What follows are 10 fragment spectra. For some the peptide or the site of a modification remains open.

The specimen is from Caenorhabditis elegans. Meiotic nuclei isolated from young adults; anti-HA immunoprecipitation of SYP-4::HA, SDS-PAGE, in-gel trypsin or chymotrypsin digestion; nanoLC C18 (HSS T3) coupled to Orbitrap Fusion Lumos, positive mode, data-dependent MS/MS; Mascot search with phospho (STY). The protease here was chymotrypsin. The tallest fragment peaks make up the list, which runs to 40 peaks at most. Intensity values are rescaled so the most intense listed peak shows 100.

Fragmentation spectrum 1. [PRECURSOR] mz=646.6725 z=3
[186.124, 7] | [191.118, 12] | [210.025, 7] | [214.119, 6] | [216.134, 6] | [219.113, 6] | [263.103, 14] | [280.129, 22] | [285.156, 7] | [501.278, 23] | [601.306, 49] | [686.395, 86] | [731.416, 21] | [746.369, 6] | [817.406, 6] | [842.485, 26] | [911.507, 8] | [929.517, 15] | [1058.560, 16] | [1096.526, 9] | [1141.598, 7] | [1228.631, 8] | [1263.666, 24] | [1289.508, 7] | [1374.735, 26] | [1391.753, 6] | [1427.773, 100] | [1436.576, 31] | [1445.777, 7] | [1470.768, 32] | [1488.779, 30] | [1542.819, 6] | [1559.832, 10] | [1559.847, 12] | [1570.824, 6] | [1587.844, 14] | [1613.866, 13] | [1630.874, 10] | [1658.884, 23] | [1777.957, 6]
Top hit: TGRGATGIKSETSKNVAFN (90%)
Peak labels:
- 186.124: internal NV-CO
- 191.118: internal AF-CO
- 214.119: internal NV
- 216.134: internal KS
- 219.113: internal AF
- 263.103: y2-NH3
- 280.129: y2
- 285.156: internal NVA
- 601.306: b7
- 842.485: b9
- 911.507: b10-H2O
- 929.517: b10
- 1058.560: b11
- 1096.526: y10
- 1141.598: b12-H2O
- 1228.631: b13-H2O
- 1374.735: b14
- 1470.768: b15-H2O
- 1488.779: b15
- 1559.847: a16
- 1570.824: b16-NH3
- 1587.844: b16
- 1658.884: b17

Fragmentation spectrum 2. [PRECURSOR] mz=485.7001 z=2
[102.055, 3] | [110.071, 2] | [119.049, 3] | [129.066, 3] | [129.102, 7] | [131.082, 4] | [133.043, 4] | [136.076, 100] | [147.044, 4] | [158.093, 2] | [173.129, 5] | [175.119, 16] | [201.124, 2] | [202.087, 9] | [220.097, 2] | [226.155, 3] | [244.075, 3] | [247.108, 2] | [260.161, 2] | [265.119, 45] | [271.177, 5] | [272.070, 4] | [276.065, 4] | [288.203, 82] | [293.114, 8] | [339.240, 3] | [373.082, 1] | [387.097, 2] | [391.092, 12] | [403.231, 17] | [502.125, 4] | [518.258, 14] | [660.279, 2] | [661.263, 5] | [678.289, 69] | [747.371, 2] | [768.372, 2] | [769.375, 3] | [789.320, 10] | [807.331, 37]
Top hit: YEC(+57.02)DDLR (99%)
Peak labels:
- 102.055: immonium E
- 133.043: immonium C(cam)
- 136.076: immonium Y
- 158.093: y1-NH3
- 175.119: y1
- 265.119: a2
- 271.177: y2-NH3
- 276.065: internal C(+57.02)D
- 288.203: y2
- 293.114: b2
- 391.092: internal C(+57.02)DD
- 403.231: y3
- 518.258: y4
- 660.279: y5-H2O
- 661.263: y5-NH3
- 678.289: y5
- 789.320: y6-H2O
- 807.331: y6

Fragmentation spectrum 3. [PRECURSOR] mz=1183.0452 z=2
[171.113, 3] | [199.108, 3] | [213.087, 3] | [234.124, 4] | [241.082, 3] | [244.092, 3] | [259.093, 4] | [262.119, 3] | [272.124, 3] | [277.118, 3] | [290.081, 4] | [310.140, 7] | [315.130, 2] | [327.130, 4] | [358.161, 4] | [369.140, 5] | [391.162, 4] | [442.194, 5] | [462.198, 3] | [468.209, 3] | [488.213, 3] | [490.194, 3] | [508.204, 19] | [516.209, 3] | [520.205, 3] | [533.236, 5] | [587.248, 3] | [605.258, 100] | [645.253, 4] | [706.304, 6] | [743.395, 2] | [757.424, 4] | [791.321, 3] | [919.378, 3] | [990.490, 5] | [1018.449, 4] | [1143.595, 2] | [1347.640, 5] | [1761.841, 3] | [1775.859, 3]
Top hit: AAENFEEQVEEVGKVTPPDGGY (90%)
Peak labels:
- 171.113: internal TP-CO
- 199.108: internal TP
- 213.087: internal PD
- 234.124: internal NF-CO
- 241.082: internal EE-H2O
- 244.092: internal EN
- 259.093: internal EE
- 262.119: internal NF
- 272.124: b3
- 277.118: internal FE
- 310.140: internal PPD
- 315.130: internal AEN
- 327.130: internal PDGG
- 358.161: internal VEE
- 369.140: b4-NH3
- 391.162: internal ENF
- 462.198: internal AENF
- 490.194: y5-H2O
- 508.204: y5
- 516.209: b5-NH3
- 520.205: internal ENFE
- 533.236: b5
- 587.248: y6-H2O
- 605.258: y6
- 645.253: b6-NH3
- 706.304: y7
- 791.321: b7
- 919.378: b8
- 990.490: y10
- 1018.449: b9
- 1347.640: y13

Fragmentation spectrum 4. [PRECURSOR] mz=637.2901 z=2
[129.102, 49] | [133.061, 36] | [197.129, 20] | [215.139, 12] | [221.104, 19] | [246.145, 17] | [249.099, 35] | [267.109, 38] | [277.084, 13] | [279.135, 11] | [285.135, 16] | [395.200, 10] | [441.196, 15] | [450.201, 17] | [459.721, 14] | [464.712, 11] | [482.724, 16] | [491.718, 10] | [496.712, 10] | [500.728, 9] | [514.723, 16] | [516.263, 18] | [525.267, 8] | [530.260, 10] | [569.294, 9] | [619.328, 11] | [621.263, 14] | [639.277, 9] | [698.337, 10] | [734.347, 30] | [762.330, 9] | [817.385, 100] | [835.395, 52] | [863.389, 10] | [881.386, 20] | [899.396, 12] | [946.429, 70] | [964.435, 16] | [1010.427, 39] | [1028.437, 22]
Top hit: EHKEDLM(+15.99)EIN (99%)
Peak labels:
- 133.061: y1
- 246.145: y2
- 249.099: b2-H2O
- 267.109: b2
- 441.196: b7-H2O²⁺
- 450.201: b7²⁺
- 514.723: b8²⁺
- 621.263: b5-H2O
- 639.277: b5
- 734.347: b6-H2O
- 835.395: b7-CH4SO
- 881.386: b7-H2O
- 899.396: b7
- 964.435: b8-CH4SO
- 1010.427: b8-H2O
- 1028.437: b8

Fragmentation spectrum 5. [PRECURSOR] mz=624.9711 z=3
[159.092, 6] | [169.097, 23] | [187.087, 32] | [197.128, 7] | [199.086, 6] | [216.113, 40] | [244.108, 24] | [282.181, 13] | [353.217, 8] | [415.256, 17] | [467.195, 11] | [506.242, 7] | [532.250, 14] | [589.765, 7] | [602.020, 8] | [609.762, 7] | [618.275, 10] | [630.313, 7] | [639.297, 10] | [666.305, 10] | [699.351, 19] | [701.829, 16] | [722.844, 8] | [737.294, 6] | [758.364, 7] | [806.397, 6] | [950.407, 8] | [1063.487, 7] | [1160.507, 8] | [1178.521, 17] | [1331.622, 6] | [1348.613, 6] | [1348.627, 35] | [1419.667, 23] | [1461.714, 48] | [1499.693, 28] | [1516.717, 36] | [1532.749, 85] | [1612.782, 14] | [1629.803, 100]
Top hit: GWPALAVDQVVPPMQNL with a calcium ion in place of two protons (+37.947 Da); the site is not settled (40%)
Peak labels:
- 159.092: immonium W
- 169.097: internal PA
- 197.128: internal VP
- 216.113: a2
- 244.108: b2
- 282.181: internal PAL
- 353.217: internal PALA
- 699.351: y6
- 1160.507: y10-H2O
- 1178.521: y10
- 1348.627: y12
- 1461.714: y13
- 1499.693: b14
- 1532.749: y14
- 1612.782: y15-NH3
- 1629.803: y15

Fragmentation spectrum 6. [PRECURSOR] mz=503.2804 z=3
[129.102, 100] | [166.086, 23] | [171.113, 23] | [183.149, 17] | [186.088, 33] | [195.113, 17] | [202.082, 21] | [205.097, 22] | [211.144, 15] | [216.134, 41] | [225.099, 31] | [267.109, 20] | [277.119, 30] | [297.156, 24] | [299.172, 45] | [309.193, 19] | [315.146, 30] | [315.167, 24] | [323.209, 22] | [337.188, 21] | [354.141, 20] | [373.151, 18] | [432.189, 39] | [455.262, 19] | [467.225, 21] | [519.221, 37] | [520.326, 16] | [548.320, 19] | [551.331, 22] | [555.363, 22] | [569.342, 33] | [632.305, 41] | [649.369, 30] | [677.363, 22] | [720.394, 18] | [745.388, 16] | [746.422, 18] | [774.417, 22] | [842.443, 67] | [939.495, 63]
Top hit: SKKPQPPILSHEF (99%)
Peak labels:
- 166.086: y1
- 183.149: internal PI-CO
- 195.113: internal PP
- 211.144: internal PI
- 216.134: b2
- 225.099: internal SH
- 267.109: internal HE
- 277.119: y2-H2O
- 354.141: internal SHE
- 432.189: y3
- 467.225: internal LSHE
- 519.221: y4
- 548.320: internal PILSH
- 551.331: b5-H2O
- 569.342: b5
- 632.305: y5
- 649.369: b6-NH3
- 677.363: internal PILSHE
- 745.388: y6
- 746.422: b7-NH3
- 842.443: y7
- 939.495: y8

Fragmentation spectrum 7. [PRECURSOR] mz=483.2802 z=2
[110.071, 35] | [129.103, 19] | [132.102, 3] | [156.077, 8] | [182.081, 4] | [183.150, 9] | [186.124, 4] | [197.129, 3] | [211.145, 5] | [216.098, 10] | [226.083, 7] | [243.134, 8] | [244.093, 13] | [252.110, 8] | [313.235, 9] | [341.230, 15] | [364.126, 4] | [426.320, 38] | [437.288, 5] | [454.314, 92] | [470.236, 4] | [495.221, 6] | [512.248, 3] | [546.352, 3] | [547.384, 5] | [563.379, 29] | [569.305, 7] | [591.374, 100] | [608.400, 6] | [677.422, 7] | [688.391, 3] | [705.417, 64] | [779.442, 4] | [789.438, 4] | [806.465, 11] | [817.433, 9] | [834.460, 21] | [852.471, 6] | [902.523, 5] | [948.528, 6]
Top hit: RAIIHNEL (99%)
Peak labels:
- 110.071: immonium H
- 132.102: y1
- 216.098: internal NE-CO
- 226.083: internal NE-H2O
- 243.134: y2-H2O
- 244.093: internal NE
- 252.110: internal HN
- 313.235: a3
- 341.230: b3
- 426.320: a4
- 437.288: b4-NH3
- 454.314: b4
- 495.221: y4-NH3
- 512.248: y4
- 563.379: a5
- 591.374: b5
- 677.422: a6
- 688.391: b6-NH3
- 705.417: b6
- 806.465: a7
- 817.433: b7-NH3
- 834.460: b7

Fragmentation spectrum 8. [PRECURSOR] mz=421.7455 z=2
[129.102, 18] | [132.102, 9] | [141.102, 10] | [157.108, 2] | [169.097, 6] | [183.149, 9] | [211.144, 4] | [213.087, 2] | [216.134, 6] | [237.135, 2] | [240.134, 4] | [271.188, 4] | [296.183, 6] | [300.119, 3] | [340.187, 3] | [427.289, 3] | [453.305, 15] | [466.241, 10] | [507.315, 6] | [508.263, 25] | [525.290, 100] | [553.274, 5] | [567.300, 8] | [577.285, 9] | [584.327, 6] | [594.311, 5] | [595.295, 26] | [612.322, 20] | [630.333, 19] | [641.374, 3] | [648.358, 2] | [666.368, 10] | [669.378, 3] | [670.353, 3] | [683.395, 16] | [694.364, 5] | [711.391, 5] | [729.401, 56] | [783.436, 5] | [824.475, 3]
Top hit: RRPDSVL (95%)
Peak labels:
- 132.102: y1
- 213.087: internal PD
- 296.183: b2-NH3
- 300.119: internal PDS
- 508.263: b4-NH3
- 525.290: b4
- 584.327: a5
- 594.311: b5-H2O
- 595.295: b5-NH3
- 612.322: b5
- 683.395: a6
- 694.364: b6-NH3
- 711.391: b6

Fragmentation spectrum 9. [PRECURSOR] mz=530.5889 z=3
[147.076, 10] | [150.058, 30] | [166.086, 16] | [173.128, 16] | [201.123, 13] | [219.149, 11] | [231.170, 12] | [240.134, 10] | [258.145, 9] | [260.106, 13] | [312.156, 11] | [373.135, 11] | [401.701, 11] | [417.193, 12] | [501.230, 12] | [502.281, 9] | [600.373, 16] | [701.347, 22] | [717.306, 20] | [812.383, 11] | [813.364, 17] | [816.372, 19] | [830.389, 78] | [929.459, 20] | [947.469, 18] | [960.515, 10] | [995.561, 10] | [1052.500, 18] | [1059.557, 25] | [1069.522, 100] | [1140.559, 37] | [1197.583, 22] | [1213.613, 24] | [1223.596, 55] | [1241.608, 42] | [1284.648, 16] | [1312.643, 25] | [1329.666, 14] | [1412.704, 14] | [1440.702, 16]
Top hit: RPDRVAMQDATAQM (55%)
Peak labels:
- 150.058: y1
- 260.106: y2-H2O
- 1052.500: b9-NH3
- 1069.522: b9
- 1140.559: b10
- 1213.613: a11
- 1223.596: b11-H2O
- 1241.608: b11
- 1284.648: a12
- 1312.643: b12
- 1412.704: a13
- 1440.702: b13

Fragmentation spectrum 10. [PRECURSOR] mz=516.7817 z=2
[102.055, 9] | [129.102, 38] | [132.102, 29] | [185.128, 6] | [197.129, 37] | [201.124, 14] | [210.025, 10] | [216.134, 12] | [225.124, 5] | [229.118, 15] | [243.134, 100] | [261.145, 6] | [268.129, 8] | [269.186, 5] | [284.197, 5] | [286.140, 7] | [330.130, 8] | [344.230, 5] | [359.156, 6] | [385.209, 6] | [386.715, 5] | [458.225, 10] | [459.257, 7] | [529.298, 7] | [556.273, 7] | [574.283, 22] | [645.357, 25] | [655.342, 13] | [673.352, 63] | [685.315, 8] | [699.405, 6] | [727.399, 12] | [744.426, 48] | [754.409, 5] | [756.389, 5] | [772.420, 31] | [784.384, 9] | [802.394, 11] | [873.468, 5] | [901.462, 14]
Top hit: SKKDDVVEL (99%)
Peak labels:
- 102.055: immonium E
- 132.102: y1
- 201.124: internal VE-CO
- 216.134: b2
- 229.118: internal VE
- 243.134: y2-H2O
- 261.145: y2
- 330.130: internal DDV
- 344.230: b3
- 359.156: internal KDD
- 386.715: b7²⁺
- 458.225: internal KDDV
- 459.257: b4
- 556.273: b5-H2O
- 574.283: b5
- 645.357: a6
- 655.342: b6-H2O
- 673.352: b6
- 744.426: a7
- 754.409: b7-H2O
- 772.420: b7
- 873.468: a8
- 901.462: b8